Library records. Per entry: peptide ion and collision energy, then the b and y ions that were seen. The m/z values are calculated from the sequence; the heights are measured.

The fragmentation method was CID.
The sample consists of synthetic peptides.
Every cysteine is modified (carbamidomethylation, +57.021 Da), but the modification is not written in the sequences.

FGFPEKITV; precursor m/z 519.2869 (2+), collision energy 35
205.097	7	b2
219.134	16	y2
332.218	1	y3
343.708	13	y6^2+
352.166	37	b3
410.224	2	b7^2+
417.242	30	y7^2+
445.753	1	y8^2+
449.218	2	b4
460.747	43	b8^2+
578.261	5	b5
589.356	2	y5
686.408	100	y6
706.356	3	b6
819.440	32	b7
833.477	5	y7
890.498	2	y8
920.488	31	b8

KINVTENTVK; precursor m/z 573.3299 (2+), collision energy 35
242.186	5	b2
246.181	4	y2
278.676	1	b5^2+
295.661	1	y5^2+
343.198	1	b6^2+
346.185	1	y6^2+
347.229	3	y3
356.229	4	b3
400.219	1	b7^2+
450.743	5	b8^2+
455.298	11	b4
461.272	16	y4
500.277	1	b9^2+
509.282	3	y9^2+
556.345	10	b5
590.314	7	y5
685.388	13	b6
691.362	51	y6
790.430	25	y7
799.431	4	b7
900.479	12	b8
904.473	100	y8
999.547	24	b9
1017.557	72	y9

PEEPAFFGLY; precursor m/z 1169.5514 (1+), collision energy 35
352.187	2	y3
356.145	11	b3
453.198	4	b4
499.255	3	y4
524.235	11	b5
646.324	5	y5
671.304	39	b6
717.361	2	y6
814.413	94	y7
818.372	61	b7
875.393	22	b8
943.456	16	y8
988.477	100	b9
1072.499	1	y9

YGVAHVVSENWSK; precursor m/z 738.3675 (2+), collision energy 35
221.092	2	b2
234.145	4	y2
320.160	8	b3
391.198	4	b4
407.216	3	b8^2+
420.224	7	y3
425.209	1	y7^2+
528.257	39	b5
534.267	20	y4
543.272	30	y9^2+
578.791	25	y10^2+
621.799	4	b11^2+
627.325	65	b6
628.325	20	y11^2+
656.836	12	y12^2+
663.310	12	y5
665.315	3	b12^2+
726.393	33	b7
750.342	42	y6
813.425	7	b8
849.410	100	y7
942.468	15	b9
948.479	76	y8
1056.511	10	b10
1085.537	50	y9
1156.575	14	y10
1242.590	16	b11
1255.643	1	y11
1312.664	3	y12
1329.622	10	b12

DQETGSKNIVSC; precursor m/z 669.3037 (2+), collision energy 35
244.093	3	b2
266.081	49	y2
365.149	12	y3
373.135	3	b3
404.205	1	y7^2+
474.183	4	b4
478.233	2	y4
483.240	1	y9^2+
487.233	2	b9^2+
531.205	2	b5
536.767	5	b10^2+
547.761	1	y10^2+
580.283	5	b11^2+
592.276	4	y5
611.790	6	y11^2+
618.237	4	b6
720.371	5	y6
746.332	4	b7
807.403	4	y7
860.374	3	b8
864.424	10	y8
965.472	10	y9
973.458	29	b9
1072.527	100	b10
1094.515	6	y10
1159.559	23	b11
1222.573	1	y11

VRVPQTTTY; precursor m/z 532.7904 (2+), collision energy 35
182.081	41	y1
256.177	23	b2
283.129	77	y2
290.682	1	b5^2+
341.206	4	b6^2+
355.245	47	b3
384.177	18	y3
391.730	8	b7^2+
442.253	82	b8^2+
452.298	7	b4
483.256	1	y8^2+
485.224	23	y4
580.357	51	b5
613.283	3	y5
681.404	37	b6
710.336	41	y6
782.452	100	b7
809.404	33	y7
883.500	69	b8
965.505	1	y8

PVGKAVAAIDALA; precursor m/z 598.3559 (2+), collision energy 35
197.128	3	b2
203.139	7	y2
254.150	2	b3
274.176	2	y3
312.197	1	b7^2+
347.716	1	b8^2+
382.245	7	b4
389.203	9	y4
404.258	3	b9^2+
453.282	7	b5
461.771	17	b10^2+
471.785	1	y10^2+
497.290	100	b11^2+
500.295	4	y11^2+
502.287	8	y5
549.830	2	y12^2+
552.350	28	b6
553.832	90	b12^2+
573.324	8	y6
623.388	16	b7
644.361	9	y7
694.425	21	b8
743.430	2	y8
807.509	42	b9
814.467	1	y9
922.536	11	b10
942.562	1	y10
993.573	50	b11
999.583	7	y11
1098.652	1	y12
1106.657	1	b12

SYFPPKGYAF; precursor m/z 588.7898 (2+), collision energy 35
166.086	6	y1
237.123	4	y2
251.103	21	b2
293.155	1	y5^2+
389.200	3	b7^2+
390.208	7	y7^2+
398.171	23	b3
400.187	4	y3
457.208	12	y4
463.742	57	y8^2+
470.732	5	b8^2+
495.224	4	b4
506.250	100	b9^2+
545.274	9	y9^2+
592.277	1	b5
682.356	6	y6
720.372	4	b6
777.393	6	b7
779.409	62	y7
926.477	23	y8
940.456	8	b8
1011.493	54	b9
1089.540	1	y9